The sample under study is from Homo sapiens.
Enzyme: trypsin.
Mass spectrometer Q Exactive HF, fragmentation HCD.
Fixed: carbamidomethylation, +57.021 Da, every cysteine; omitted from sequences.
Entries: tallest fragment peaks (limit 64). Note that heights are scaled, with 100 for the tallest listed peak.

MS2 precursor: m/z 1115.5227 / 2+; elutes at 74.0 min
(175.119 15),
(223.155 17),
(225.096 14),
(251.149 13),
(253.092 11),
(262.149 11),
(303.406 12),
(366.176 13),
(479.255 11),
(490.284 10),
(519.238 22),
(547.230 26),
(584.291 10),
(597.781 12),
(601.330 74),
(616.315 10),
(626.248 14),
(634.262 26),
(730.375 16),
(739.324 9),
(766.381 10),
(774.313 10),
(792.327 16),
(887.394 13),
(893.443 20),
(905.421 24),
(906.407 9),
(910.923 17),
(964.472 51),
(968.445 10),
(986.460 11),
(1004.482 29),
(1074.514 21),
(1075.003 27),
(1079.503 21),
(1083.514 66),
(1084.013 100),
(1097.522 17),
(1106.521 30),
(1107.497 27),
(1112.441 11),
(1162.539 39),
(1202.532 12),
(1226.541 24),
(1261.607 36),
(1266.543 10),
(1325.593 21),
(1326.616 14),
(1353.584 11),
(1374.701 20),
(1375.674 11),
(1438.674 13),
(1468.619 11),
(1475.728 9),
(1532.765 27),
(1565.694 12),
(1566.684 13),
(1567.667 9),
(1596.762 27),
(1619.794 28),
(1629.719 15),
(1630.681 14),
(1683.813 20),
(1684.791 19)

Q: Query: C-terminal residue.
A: Arginine (R).

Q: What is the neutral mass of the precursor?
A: (m/z − 1.00728) × 2 = 2229.031 Da.

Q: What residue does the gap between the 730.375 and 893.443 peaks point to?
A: A residue mass of 163.063, that of tyrosine (Y), matches the observed gap of 163.068.

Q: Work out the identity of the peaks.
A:
  175.12 y1
  225.10 int. HS
  253.09 int. DH
  262.15 y2
  519.24 a4
  547.23 b4
  601.33 y5
  634.26 b5
  730.38 y6
  774.31 b7-H2O
  792.33 b7
  887.39 b8-H2O
  893.44 y7
  905.42 b8
  910.92 y16++
  964.47 y8
  968.45 y17++
  986.46 b9-H2O
  1004.48 b9
  1079.50 y9
  1083.51 precursor-CH4SO++
  1084.01 precursor-CH4SO++ M+1
  1106.52 precursor-H2O++
  1162.54 y10-CH4SO
  1226.54 y10
  1261.61 y11-CH4SO
  1266.54 b11
  1325.59 y11
  1438.67 y12
  1532.77 y14-CH4SO
  1565.69 b14-CH4SO
  1596.76 y14
  1619.79 y15-CH4SO
  1629.72 b14
  1683.81 y15

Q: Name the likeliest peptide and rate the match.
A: FFDHSGTLVM[Oxidation]DAYEPEISR (fairly high)

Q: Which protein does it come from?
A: Signal peptidase complex subunit 2 (SPCS2, Q15005), residues 196 to 214.

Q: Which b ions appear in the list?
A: b4, b5, b7, b8, b9, b11 and b14.

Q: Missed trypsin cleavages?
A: None present.

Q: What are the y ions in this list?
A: y1, y2, y5, y6, y7, y8, y9, y10, y11, y12, y14, y15, y16 and y17.